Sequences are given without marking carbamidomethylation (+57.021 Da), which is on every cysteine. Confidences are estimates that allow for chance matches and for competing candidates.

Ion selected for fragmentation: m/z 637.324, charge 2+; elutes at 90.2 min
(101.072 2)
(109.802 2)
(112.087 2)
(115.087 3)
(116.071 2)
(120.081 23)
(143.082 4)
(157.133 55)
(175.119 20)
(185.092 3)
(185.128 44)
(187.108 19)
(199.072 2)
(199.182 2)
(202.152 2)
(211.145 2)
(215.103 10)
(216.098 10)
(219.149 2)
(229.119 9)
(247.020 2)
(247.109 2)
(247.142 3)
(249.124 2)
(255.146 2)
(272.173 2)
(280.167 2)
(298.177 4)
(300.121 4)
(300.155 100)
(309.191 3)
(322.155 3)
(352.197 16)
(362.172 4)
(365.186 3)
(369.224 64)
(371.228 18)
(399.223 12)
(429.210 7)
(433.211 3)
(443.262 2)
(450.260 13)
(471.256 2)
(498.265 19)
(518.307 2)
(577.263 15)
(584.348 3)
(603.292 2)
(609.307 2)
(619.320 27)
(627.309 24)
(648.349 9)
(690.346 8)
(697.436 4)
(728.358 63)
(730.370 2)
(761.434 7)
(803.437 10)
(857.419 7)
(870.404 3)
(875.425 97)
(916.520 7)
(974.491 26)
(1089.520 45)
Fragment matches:
m/z 175.119: y_1 +R
m/z 272.173: y_2 +P
m/z 369.224: y_3 +P
m/z 498.265: y_4 +E
m/z 627.309: y_5 +E
m/z 728.358: y_6 +T
m/z 875.425: y_7 +F
m/z 974.491: y_8 +V
m/z 1089.520: y_9 +D
m/z 185.128: b_2 +AL
m/z 300.155: b_3 +D
m/z 399.223: b_4 +V
m/z 255.146: y_2-NH3
m/z 352.197: y_3-NH3
m/z 857.419: y_7-H2O
m/z 429.210: y_7-H2O^2
m/z 157.133: a_2
m/z 371.228: a_4
m/z 187.108: internal DV-CO
m/z 215.103: internal DV
m/z 219.149: internal VF-CO
m/z 229.119: internal LD
m/z 247.142: internal VF
m/z 249.124: internal FT
m/z 362.172: internal DVF
m/z 112.087: immonium R-NH3
m/z 120.081: immonium F
Sequence: ALDVFTEEPPR
Probability: 99%
Elemental formula: C57H88N14O19
Theoretical neutral mass: 1272.6350 Da
Bond coverage: 9 of 10
Source protein: D-3-phosphoglycerate dehydrogenase (PHGDH, O43175)
Residues: 258-268
Organism: Homo sapiens
Order taken from the database: A1-L2

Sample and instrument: The biological source of the sample is Homo sapiens. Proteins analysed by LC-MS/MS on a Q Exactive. The peptide ions were fragmented by HCD.